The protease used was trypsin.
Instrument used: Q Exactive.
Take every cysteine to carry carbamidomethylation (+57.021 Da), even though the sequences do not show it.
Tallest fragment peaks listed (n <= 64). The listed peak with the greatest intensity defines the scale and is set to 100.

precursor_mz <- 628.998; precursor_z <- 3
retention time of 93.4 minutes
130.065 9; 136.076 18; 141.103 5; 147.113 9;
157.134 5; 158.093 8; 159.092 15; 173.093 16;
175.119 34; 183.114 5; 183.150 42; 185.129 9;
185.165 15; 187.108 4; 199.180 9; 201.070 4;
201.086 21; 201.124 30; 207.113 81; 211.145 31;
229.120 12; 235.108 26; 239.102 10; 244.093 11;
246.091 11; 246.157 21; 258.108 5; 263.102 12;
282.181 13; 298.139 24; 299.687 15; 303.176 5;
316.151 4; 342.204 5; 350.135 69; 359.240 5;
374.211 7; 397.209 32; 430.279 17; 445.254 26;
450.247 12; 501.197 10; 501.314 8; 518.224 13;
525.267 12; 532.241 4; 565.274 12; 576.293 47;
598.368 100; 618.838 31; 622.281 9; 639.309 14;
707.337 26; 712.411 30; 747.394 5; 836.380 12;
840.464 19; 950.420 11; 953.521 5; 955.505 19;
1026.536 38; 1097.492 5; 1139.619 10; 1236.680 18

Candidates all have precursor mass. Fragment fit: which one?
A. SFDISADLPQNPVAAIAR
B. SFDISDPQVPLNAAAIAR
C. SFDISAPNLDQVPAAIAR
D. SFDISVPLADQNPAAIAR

(D)
Ion matches (b and y): 7 for A, 7 for B, 9 for C and 16 for D.

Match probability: 0.99
Explained peaks: 157.134: int. LA-CO; 158.093: y1-NH3; 175.119: y1; 183.114: int. IS-H2O; 183.150: int. PL-CO; 185.129: int. LA; 187.108: int. SV; 201.124: int. IS; 207.113: a2; 211.145: int. PL; 229.120: int. DI; 235.108: b2; 244.093: int. DQ; 246.157: y2; 263.102: int. FD; 282.181: int. PLA; 298.139: int. DIS-H2O; 299.687: y6++; 316.151: int. DIS; 350.135: b3; 359.240: y3; 397.209: int. PLAD; 430.279: y4; 501.314: y5; 525.267: int. PLADQ; 532.241: b5-H2O; 598.368: y6; 618.838: y12++; 639.309: int. PLADQN; 712.411: y7; 840.464: y8; 955.505: y9; 1026.536: y10; 1139.619: y11; 1236.680: y12